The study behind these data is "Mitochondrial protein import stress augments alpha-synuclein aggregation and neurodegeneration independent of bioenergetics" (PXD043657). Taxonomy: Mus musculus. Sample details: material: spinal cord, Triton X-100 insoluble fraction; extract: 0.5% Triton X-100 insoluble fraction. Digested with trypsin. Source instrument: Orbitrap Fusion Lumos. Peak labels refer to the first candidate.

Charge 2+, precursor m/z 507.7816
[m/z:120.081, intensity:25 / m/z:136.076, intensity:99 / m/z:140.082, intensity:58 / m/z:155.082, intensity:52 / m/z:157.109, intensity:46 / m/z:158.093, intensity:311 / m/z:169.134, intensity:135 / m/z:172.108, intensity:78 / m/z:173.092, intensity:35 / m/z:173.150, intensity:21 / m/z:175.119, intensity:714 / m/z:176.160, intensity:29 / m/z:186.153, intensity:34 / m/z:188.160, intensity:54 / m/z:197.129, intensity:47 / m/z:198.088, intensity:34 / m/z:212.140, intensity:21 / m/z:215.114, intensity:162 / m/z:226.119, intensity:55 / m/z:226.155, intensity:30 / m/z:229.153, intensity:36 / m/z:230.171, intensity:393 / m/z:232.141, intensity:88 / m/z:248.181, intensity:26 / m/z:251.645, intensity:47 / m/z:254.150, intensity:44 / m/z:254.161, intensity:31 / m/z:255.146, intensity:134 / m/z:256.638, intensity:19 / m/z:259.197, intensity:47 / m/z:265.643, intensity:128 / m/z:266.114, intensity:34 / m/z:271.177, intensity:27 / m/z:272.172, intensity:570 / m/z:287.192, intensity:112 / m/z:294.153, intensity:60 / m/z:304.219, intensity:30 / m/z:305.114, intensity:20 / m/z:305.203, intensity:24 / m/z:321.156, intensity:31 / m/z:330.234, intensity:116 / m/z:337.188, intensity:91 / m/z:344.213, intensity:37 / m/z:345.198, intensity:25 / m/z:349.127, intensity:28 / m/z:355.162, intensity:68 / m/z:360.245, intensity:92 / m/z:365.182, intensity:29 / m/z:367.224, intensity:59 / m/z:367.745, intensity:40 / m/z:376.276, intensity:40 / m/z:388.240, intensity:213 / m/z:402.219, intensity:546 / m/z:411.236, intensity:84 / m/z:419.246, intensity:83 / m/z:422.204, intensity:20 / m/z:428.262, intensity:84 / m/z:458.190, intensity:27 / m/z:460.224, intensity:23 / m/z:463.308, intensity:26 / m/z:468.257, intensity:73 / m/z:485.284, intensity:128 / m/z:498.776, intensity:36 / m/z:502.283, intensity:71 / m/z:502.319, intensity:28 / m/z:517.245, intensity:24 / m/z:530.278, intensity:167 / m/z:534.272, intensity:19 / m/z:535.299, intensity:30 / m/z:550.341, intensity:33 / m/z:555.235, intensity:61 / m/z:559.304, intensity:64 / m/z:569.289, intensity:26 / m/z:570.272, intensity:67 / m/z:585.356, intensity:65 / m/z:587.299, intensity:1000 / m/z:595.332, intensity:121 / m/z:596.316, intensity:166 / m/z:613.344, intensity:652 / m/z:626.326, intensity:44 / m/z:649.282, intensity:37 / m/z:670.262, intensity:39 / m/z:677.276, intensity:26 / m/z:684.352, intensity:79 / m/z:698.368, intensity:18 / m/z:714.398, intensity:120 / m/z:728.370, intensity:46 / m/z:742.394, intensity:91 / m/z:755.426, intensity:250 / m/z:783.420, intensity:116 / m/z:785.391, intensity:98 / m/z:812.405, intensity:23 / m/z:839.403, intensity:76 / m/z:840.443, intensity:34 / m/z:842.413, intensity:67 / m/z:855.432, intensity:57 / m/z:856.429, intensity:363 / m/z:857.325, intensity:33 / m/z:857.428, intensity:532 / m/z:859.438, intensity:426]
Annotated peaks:
175.119: y1 +R
232.141: y2 +G
428.262: y4 +PV
485.284: y5 +G
613.344: y6 +Q
728.370: y7 +D
287.192: b1 +[+229.1629]-G
402.219: b2 +D
530.278: b3 +Q
587.299: b4 +G
684.352: b5 +P
783.420: b6 +V
840.443: b7 +G
157.109: y1-H2O
158.093: y1-NH3
215.114: y2-NH3
411.236: y4-NH3
468.257: y5-NH3
596.316: y6-NH3
569.289: b4-H2O
570.272: b4-NH3
259.197: a1
502.283: a3
559.304: a4
755.426: a6
498.776: precursor-H2O(2+)
155.082: int(GP)
169.134: int(PV-CO)
197.129: int(PV)
254.150: int(GPV)
230.171: tag ion
ID: [+229.1629]-GDQGPVGR
How sure: 0.99
Modified residues: a TMT 6/10/11-plex tag on the N-terminus; Mass error: +2.9 ppm; Intensity explained: 53%; Bonds covered: 7 of 7; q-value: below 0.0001; Protein: Collagen alpha-2(I) chain (Col1a2, Q01149); Location: 829-836; Observed mass: 1013.549 Da